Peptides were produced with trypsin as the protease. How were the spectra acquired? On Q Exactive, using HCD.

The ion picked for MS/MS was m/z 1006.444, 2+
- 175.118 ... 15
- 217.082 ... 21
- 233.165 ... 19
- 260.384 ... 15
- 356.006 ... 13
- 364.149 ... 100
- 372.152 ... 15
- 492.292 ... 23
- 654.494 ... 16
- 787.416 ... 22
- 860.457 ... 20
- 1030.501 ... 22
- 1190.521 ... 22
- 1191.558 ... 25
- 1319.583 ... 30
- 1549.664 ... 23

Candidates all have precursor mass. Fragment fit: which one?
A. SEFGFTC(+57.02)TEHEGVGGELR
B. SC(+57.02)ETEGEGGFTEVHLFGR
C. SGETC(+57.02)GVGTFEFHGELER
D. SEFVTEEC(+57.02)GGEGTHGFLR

D, which is SEFVTEEC(+57.02)GGEGTHGFLR. In terms of matched b and y ions, the counts are 3 for A, 2 for B, 1 for C and 9 for D.

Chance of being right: 99%
Matched peaks:
* 364.149 = b(3)
* 1319.583 = y(12)
* 1549.664 = y(14)
* 492.292 = y(4)
* 1030.501 = y(10)
* 1190.521 = y(11)
* 787.416 = y(7)
* 217.082 = b(2)
* 175.118 = y(1)